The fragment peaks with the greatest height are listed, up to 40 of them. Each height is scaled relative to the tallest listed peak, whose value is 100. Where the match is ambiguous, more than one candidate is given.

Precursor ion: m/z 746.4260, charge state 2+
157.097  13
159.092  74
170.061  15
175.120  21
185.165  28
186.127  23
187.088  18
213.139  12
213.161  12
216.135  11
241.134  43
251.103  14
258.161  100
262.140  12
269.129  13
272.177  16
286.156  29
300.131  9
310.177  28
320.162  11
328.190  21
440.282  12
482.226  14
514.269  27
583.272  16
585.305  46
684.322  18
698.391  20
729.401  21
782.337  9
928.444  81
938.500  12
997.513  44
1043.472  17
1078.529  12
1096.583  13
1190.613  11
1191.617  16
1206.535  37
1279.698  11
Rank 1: VIDLIK[+57.0215]YIQSKD, 35%
Annotated peaks: 185.17 a2, 213.16 b2, 262.14 y2, 310.18 b3-H2O, 328.19 b3, 938.50 y7, 1279.70 y10

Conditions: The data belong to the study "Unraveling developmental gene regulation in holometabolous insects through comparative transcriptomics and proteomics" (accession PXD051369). Sample: Bombyx mori. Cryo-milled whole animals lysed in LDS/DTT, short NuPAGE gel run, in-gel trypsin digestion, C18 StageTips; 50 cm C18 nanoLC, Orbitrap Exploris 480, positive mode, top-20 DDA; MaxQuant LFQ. Experimental condition: material: whole animal; time: pupa, day 3 post-pupation; stage: pupa. Cleavage enzyme: trypsin. Setup: Orbitrap Exploris 480, HCD.